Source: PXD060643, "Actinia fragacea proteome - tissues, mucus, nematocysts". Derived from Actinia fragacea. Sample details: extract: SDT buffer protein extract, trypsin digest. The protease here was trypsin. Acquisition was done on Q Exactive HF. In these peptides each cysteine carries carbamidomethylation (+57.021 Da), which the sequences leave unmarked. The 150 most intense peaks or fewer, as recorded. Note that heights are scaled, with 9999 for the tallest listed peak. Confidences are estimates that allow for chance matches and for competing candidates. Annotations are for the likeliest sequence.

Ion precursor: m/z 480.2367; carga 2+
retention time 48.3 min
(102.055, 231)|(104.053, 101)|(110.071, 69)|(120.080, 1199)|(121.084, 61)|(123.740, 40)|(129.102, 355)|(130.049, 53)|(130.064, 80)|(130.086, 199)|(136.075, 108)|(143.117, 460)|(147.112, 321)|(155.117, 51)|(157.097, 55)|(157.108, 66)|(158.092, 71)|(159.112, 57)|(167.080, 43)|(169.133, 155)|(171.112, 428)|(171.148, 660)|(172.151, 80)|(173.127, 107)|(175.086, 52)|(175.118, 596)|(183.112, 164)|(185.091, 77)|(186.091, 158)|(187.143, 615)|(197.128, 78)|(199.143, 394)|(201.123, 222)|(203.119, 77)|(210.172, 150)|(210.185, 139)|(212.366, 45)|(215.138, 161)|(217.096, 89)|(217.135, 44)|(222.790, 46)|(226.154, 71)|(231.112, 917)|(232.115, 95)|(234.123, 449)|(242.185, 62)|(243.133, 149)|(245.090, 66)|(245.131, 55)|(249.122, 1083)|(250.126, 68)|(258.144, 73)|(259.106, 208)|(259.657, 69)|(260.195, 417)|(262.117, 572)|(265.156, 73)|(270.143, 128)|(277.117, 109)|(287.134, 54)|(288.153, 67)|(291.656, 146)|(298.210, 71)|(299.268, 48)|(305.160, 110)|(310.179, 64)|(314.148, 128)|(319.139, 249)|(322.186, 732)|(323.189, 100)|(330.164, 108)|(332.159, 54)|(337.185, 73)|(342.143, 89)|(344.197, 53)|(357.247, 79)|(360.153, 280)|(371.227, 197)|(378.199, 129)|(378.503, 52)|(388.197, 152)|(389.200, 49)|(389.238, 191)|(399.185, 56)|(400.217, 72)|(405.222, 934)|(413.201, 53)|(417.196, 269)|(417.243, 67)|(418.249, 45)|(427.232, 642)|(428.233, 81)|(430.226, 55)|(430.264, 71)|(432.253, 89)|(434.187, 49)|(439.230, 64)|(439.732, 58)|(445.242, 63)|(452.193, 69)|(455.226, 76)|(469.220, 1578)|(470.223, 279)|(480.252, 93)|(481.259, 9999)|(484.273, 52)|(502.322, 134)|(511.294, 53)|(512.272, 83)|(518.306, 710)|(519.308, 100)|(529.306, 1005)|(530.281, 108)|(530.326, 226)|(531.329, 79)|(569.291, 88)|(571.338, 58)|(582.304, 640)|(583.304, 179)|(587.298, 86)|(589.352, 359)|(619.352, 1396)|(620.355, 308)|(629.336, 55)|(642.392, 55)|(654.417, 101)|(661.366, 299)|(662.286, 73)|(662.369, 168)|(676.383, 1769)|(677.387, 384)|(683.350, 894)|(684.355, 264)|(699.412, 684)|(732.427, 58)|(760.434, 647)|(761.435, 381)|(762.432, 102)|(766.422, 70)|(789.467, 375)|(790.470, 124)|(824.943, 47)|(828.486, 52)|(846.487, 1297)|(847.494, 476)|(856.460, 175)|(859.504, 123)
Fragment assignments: 175.118 y1 +R | 322.186 y2 +F | 469.220 y3 +M[Oxidation] | 582.304 y4 +I | 291.656 y4++ | 683.350 y5 +T | 277.117 b2 +EF | 157.108 y1-H2O | 158.092 y1-NH3 | 305.160 y2-NH3 | 405.222 y3-CH4SO | 452.193 y3-NH3 | 518.306 y4-CH4SO | 259.657 y4-CH4SO++ | 619.352 y5-CH4SO | 766.422 y6-CH4SO | 259.106 b2-H2O | 360.153 b3-H2O | 102.055 a1 | 249.122 a2 | 104.053 imm. M | 120.080 imm. F | 121.084 imm. F isotope | 250.126 a2 isotope | 323.189 y2 isotope | 470.223 y3 isotope | 519.308 y4-CH4SO isotope | 583.304 y4 isotope | 620.355 y5-CH4SO isotope | 684.355 y5 isotope
Best match: EFTIM[Oxidation]FR
Estimated probability: 99%
Modified residues: oxidation on M5; Molecular formula: C44H66N10O12S; Calculated monoisotopic mass: 958.4582 Da; Error: +0.6 ppm; Intensity explained: 28%; Cleavages seen: 5 of 6; Source protein: Spectrin alpha chain, non-erythrocytic 1-like (LOC116308157, A0A6P8J9G7)
Likely co-fragmented peptide: LGISSLELK, 2+, precursor 480.29. Ions: 147.112 y1 | 171.112 b2 | 260.195 y2 | 371.227 b4 | 389.238 y3 | 502.322 y4 | 571.338 b6 | 589.352 y5 | 676.383 y6 | 789.467 y7 | 846.487 y8